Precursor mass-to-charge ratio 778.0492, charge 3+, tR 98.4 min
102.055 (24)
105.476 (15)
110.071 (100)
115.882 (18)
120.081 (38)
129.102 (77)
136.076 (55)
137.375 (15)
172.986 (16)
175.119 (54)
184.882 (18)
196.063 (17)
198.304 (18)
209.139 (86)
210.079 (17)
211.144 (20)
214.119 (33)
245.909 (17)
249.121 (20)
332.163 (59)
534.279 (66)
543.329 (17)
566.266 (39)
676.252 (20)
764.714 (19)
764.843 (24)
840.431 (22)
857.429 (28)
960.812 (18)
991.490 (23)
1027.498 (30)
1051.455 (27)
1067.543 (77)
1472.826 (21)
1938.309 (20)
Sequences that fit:
1. HVNTNPLC(cam)DLTPIFKDYER, probability 90%
Mods: carbamidomethylation on C8
Formula: C103H158N28O32S
Theoretical neutral mass: 2331.1318 Da
Error: -2.6 ppm
Intensity explained: 60%
Backbone bonds with an ion: 6 of 18
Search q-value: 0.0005
Organism: Mus musculus
Precursor neutral mass: 2331.126 Da
Residues the ladder does not order: H1-N3, T4-N5, L7-D9, L10-T11, P12-E18
Assigned peaks: y1 = 175.119 | y8 = 1067.543 | y8++ = 534.279 | y16++ = 991.490 | b5 = 566.266 | b6++ = 332.163 | b9 = 1051.455 | a2 = 209.139 | internal-PL = 211.144 | internal-VN = 214.119 | E immonium = 102.055 | H immonium = 110.071 | F immonium = 120.081 | Y immonium = 136.076

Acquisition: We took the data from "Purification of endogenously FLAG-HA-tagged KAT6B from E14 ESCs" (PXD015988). This sample is of Mus musculus origin. Sample details: strain: E14 embryonic stem cells; material: nuclear extract; genotype: endogenous N-terminal FLAG-HA-tagged Kat6b; treatment: FLAG affinity purification, bait KAT6B; extract: anti-FLAG pull-down eluate, in-gel trypsin digest. Proteolysis was carried out with trypsin. Which instrument and fragmentation? Orbitrap Fusion Lumos and HCD.